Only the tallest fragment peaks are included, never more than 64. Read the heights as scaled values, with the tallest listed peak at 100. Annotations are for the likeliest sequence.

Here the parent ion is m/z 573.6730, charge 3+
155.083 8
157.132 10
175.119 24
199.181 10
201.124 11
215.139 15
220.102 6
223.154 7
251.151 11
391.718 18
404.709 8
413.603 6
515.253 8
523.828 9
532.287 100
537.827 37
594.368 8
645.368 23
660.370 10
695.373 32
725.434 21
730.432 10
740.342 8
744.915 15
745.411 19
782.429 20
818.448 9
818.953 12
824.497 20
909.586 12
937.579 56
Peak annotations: y1 +R 175.12, y4 +PPY 532.29, y5 +L 645.37, y6 +H 782.43, y6^2 391.72, b7 725.43, b8 +V 824.50, b9 +L 937.58, b10^2 +H 537.83, b11^2 +L 594.37, y4-NH3 515.25, a9 909.59, int(TI) 215.14, int(LH-CO) 223.15, int(LH) 251.15
Rank 1: RPTIASVVLHLPPYR
Confidence in the match: 90%
Runners-up: none close
Mods: none
Theoretical neutral mass: 1717.9992 Da
Mass error: -1.2 ppm
Explained intensity: 68%
Backbone bonds with an ion: 6 of 14
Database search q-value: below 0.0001
Species: Aquifex aeolicus
Residues the ladder does not order: R1-V7, P12-Y14

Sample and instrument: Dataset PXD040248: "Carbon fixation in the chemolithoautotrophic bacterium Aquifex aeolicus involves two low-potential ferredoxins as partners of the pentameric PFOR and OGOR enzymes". The sample was obtained from Aquifex aeolicus. Conditions of this sample: strain: VF5; material: cells; medium: SME mineral medium with H2/CO2 and thiosulfate; time: late exponential phase; extract: soluble fraction. The proteins underwent trypsin digestion. Spectra were recorded on Q Exactive using HCD fragmentation.